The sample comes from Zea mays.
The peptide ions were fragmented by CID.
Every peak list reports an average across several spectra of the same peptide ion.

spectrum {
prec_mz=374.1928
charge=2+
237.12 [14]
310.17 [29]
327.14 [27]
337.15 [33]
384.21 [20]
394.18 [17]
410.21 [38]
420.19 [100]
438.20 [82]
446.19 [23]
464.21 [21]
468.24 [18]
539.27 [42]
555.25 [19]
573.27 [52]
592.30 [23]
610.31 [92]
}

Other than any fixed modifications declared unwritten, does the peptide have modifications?
None.

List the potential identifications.
HAAGTYK [99%]

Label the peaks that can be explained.
310.17 is y2 | 337.15 is b4 | 410.21 is a5 | 420.19 is b5-H2O | 438.20 is b5 | 468.24 is y4 | 539.27 is y5 | 592.30 is y6-H2O | 610.31 is y6

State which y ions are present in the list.
y2, y4, y5 and y6.

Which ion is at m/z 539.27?
The ion at m/z 539.27 is y5, corresponding to the last 5 residues (AGTYK), charge 1+.

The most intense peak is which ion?
m/z 420.19 corresponds to b5-H2O, i.e. the first 5 residues (HAAGT), charge 1+ after loss of water.